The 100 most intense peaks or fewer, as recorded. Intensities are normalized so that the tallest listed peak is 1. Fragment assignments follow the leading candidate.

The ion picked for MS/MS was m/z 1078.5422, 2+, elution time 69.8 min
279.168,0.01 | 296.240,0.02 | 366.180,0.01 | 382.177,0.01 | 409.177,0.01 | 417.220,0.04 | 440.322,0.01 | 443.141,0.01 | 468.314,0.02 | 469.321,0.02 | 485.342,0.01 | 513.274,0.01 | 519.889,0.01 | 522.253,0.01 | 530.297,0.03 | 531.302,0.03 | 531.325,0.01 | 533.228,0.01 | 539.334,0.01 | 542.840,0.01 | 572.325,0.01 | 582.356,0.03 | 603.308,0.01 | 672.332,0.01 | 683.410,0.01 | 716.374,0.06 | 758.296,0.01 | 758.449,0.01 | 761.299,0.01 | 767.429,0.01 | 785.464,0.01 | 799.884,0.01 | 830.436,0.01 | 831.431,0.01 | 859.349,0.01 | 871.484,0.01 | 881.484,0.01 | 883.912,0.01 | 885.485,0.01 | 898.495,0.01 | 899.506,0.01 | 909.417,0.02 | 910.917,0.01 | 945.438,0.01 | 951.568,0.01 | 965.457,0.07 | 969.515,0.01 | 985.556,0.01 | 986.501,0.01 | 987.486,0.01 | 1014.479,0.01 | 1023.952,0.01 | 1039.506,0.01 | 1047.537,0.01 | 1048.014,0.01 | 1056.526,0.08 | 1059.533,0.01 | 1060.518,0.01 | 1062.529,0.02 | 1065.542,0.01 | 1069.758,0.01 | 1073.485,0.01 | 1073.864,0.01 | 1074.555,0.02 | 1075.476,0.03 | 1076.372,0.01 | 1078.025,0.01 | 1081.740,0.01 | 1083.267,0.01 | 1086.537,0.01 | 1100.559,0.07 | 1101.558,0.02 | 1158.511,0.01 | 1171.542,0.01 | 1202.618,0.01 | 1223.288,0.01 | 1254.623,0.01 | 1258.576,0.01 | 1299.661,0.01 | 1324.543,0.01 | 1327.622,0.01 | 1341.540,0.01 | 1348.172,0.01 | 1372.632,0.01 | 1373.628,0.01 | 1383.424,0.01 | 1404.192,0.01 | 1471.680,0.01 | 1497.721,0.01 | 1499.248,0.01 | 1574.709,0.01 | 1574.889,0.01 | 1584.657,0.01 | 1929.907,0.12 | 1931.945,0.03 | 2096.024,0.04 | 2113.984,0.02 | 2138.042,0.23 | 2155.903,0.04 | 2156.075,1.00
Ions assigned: y3 (417.220) | y4 (530.297) | y5 (716.374) | y6 (830.436) | y8 (1056.526) | y9 (1171.542) | y10 (1258.576) | y11 (1372.632) | y13 (1574.709) | y16 (1929.907) | y16 2+ (965.457) | b4 (468.314) | b5 (582.356) | b6 (683.410) | b8 (898.495) | b10 (1100.559) | y4-NH3 (513.274) | y8-NH3 (1039.506) | b7-NH3 (767.429) | b8-NH3 (881.484) | a4 (440.322) | prec (2156.075) | b10 iso1 (1101.558)
Possible sequences:
1. LILQNTTNSDPENWLQNR, probability 90%
Formula: C92H146N28O32
Precursor error: +1.9 ppm
Cleavages seen: 12 of 17
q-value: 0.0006
Source protein: Septal ring factor EnvC, activator of murein hydrolases AmiA and AmiB (SAMN05444388_101879, A0A1M5HIX9)
Location: 400-417
Protein's organism: Flavobacterium johnsoniae
Observed mass: 2155.070 Da
Cleavage: one end was not made by the enzyme
Order not shown by the fragments: L3-Q4, P11-E12, Q16-R18

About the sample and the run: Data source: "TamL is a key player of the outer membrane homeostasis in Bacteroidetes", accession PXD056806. Origin (species): Flavobacterium johnsoniae. Recorded for this sample: medium: CYE medium. Protein digestion was performed with trypsin. The instrument in this experiment was timsTOF Pro.